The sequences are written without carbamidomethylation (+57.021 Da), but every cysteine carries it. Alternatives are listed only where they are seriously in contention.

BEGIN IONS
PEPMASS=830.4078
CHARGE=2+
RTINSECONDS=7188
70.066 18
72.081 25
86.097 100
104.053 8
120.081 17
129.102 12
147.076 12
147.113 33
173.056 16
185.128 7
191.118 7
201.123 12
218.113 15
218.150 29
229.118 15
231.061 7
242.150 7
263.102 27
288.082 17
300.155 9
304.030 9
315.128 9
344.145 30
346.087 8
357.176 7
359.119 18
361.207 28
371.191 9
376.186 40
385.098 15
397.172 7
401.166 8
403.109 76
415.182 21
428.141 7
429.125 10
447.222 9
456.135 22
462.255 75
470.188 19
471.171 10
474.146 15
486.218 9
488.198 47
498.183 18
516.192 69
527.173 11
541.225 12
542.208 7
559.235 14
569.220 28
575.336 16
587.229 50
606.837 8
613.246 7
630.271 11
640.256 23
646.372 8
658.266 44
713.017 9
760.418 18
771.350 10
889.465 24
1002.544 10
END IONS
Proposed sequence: GDDDLAAIENAITE(me)AK, probability 90%
PTMs: methylation on E14 | Molecular formula: C69H114N18O29 | Monoisotopic mass: 1658.7999 Da | Matched intensity: 71% | Bonds covered: 14 of 15 | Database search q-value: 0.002 | Protein's organism: Cryptococcus neoformans | Stretches of unproven order: G1-D2
Marked peaks: 86.097: L/I immonium | 403.109: b4 | 462.255: y4 | 516.192: b5 | 587.229: b6 | 488.198: a5 | 658.266: b7 | 147.113: y1 | 344.145: internal-DDL | 218.150: y2 | 361.207: y3 | 569.220: b6-H2O | 889.465: y8 | 640.256: b7-H2O | 415.182: internal-DDLA | 498.183: b5-H2O | 760.418: y7 | 288.082: b3 | 575.336: y5 | 173.056: b2 | 229.118: internal-DL | 385.098: b4-H2O | 559.235: a6 | 201.123: y2-NH3 | 129.102: y1-H2O | 630.271: a7 | 771.350: b8 | 1002.544: y9 | 315.128: internal-ENA | 300.155: internal-DLA | 371.191: internal-DLAA | 646.372: y6 | 346.087: internal-DDD | 231.061: internal-DD | 357.176: internal-IEN | 185.128: internal-LA

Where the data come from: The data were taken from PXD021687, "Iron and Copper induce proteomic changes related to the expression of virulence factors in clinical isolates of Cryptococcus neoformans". The sample material stems from Cryptococcus neoformans VNI. Sample conditions: strain: clinical isolate 2807 (VNI); material: cytoplasmic protein extract of yeast cells; medium: minimal medium. Proteins were subjected to digestion with trypsin. Note that the instrument was Q Exactive HF.